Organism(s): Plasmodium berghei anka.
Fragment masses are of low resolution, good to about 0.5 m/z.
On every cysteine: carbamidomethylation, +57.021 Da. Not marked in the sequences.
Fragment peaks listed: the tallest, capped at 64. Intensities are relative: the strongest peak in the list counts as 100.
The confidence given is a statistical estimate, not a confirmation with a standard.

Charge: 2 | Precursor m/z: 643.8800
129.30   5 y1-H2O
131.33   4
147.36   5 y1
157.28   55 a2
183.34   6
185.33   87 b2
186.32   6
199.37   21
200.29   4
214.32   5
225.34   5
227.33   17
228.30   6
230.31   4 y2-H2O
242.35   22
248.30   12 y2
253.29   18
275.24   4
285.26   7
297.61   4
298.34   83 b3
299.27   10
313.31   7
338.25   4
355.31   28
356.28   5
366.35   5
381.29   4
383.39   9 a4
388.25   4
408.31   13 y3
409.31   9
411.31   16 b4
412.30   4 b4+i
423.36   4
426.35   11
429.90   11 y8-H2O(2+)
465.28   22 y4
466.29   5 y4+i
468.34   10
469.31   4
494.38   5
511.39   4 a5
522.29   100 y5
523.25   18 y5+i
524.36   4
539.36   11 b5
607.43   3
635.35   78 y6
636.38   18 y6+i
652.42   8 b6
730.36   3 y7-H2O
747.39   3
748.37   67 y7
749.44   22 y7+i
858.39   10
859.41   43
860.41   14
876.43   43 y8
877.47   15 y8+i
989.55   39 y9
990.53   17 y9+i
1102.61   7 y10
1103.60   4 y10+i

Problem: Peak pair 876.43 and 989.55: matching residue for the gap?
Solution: The spacing comes out at 113.12. That corresponds to leucine or isoleucine (L/I), residue mass 113.08.

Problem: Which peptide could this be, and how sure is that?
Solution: ALLLQLIGGCTK
Match probability: 99%

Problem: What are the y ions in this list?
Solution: y1, y2, y3, y4, y5, y6, y7, y8, y9 and y10.